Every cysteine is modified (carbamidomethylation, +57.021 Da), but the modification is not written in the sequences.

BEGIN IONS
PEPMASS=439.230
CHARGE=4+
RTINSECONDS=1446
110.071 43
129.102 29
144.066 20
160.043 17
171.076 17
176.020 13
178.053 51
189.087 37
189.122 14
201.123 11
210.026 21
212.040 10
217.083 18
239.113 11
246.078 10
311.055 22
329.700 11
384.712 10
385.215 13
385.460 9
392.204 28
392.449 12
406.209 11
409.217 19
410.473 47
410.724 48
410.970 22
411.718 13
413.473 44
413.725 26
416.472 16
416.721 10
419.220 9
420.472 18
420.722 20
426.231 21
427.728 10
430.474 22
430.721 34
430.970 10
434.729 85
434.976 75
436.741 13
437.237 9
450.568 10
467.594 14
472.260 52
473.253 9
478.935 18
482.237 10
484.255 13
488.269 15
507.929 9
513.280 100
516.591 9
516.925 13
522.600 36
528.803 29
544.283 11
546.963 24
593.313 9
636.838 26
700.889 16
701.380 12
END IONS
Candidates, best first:
1. DTHKSEIAHRFKDLG, high
Mods: none; Formula: C76H120N24O24; Calculated monoisotopic mass: 1752.8907 Da; Intensity explained: 50%; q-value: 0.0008; Protein match: Albumin (ALB, P02769); Location: 25-39; Protein's organism: Bos taurus; Order not fixed by the main ion series: S5-E6, H9-K12, L14-G15
Fragment annotation: y13^3 = 513.280, precursor-H2O^4 = 434.729, precursor-NH3^4 = 434.976, y8^2 = 472.260, y14^4+i = 410.724, y14^4 = 410.473, immonium H = 110.071, a2 = 189.087, b13^3 = 522.600, y9^2 = 528.803, y11^2 = 636.838, y14^3 = 546.963, b2 = 217.083, y12^2 = 700.889, y12^3 = 467.594, y2 = 189.122, y13^4 = 385.215, y7^2 = 436.741, b12^3 = 484.255, internal-TH = 239.113, b4 = 482.237

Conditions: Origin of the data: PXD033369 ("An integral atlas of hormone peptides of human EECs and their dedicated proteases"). Origin (species): Homo sapiens. These are peptides measured without any protease digest. Measured on Orbitrap Exploris 480.